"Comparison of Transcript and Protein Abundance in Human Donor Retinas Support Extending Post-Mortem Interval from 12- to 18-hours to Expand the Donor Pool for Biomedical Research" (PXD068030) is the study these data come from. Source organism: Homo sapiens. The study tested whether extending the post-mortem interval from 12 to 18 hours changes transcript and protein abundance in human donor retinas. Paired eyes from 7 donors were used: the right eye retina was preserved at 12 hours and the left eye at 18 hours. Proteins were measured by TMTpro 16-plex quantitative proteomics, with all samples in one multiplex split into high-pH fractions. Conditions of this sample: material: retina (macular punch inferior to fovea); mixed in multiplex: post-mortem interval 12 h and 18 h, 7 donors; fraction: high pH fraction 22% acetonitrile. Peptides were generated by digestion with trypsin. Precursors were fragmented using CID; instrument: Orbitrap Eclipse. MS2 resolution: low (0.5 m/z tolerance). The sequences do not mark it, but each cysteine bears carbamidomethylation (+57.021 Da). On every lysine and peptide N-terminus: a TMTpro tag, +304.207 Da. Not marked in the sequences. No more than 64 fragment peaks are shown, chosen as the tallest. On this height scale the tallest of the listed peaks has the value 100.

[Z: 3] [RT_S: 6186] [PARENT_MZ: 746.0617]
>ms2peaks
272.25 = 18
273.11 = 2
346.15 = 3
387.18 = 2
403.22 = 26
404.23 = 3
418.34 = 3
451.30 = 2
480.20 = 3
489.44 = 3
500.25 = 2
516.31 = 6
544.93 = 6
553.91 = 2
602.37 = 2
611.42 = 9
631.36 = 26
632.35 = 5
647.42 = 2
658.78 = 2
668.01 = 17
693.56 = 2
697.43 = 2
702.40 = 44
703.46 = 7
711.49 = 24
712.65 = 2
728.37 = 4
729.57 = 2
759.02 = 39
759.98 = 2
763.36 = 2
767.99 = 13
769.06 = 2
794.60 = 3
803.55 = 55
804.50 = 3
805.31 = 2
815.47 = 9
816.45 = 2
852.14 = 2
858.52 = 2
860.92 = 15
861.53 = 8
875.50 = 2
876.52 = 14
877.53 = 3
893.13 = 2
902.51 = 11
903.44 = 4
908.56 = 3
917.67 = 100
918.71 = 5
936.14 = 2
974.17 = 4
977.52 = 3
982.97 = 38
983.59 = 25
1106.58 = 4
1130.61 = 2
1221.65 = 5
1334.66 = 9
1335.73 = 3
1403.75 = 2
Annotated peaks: {"y2 +PR": 272.25, "y3 +M": 403.22, "y4 +L": 516.31, "y5 +D": 631.36, "y6 +A": 702.40, "y7 +L": 815.47, "y8 +S": 902.51, "y10 +DL": 1130.61, "b1 +I": 418.34, "b5": 876.52, "b6 +T": 977.52, "b7 +E": 1106.58, "b8 +D": 1221.65, "b8++": 611.42, "b9 +L": 1334.66, "b9++": 668.01, "b10++ +S": 711.49, "b11++ +L": 767.99, "b12++ +A": 803.55, "b13++ +D": 860.92, "b14++ +L": 917.67, "b15++ +M": 982.97, "y13-H2O++": 728.37, "b11-H2O++": 759.02, "b12-H2O++": 794.60, "b14-H2O++": 908.56, "b15-H2O++": 974.17, "y3 M+1": 404.23, "y5 M+1": 632.35, "y6 M+1": 703.46, "y7 M+1": 816.45, "b5 M+1": 877.53, "y8 M+1": 903.44, "b9 M+1": 1335.73}
Top hit: IEESITEDLSLADLMPR
Reliability: 99%
Modified residues: only the fixed ones
Chemical formula: C90[13C]7H163N21[15N]2O34S
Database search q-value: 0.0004
Protein: Exosome RNA helicase MTR4 (MTREX, P42285)
Location: 82-98
Order taken from the database: E2-I5, P16-R17